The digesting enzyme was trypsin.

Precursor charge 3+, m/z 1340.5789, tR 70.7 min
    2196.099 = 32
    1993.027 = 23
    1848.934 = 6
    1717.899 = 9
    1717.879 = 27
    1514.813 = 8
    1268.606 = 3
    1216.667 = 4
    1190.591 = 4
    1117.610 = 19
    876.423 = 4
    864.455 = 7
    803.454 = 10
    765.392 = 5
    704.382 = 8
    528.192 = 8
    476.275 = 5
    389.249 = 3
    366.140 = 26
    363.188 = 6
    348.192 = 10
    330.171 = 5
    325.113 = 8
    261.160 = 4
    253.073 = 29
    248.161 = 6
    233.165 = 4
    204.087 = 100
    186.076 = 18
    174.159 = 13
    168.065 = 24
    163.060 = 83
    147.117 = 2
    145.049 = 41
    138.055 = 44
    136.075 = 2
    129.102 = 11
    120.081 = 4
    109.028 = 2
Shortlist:
- FISMPSN[Glycan:HexNAc2Hex10]VSNIVDLLDTK - 90%
Mods: an N-glycan of composition HexNAc2Hex10 on N7
Monoisotopic mass: 4018.7108 Da
Precursor error: +1.0 ppm
Cleavages seen: 10 of 17
Peaks accounted for: 120.081: F immonium | 129.102: y(1)-H2O | 138.055: HexNAc fragment oxonium | 168.065: HexNAc-2H2O oxonium | 186.076: HexNAc-H2O oxonium | 204.087: HexNAc oxonium | 233.165: a(2) | 248.161: y(2) | 261.160: b(2) | 348.192: b(3) | 363.188: y(3) | 366.140: HexHexNAc oxonium | 476.275: y(4) | 528.192: Hex2HexNAc oxonium | 704.382: y(6) | 803.454: y(7) | 876.423: b(8) | 1117.610: y(10) | 1190.591: b(11) | 1216.667: y(11) | 1514.813: y(14) | 1993.027: Y0 | 2196.099: Y1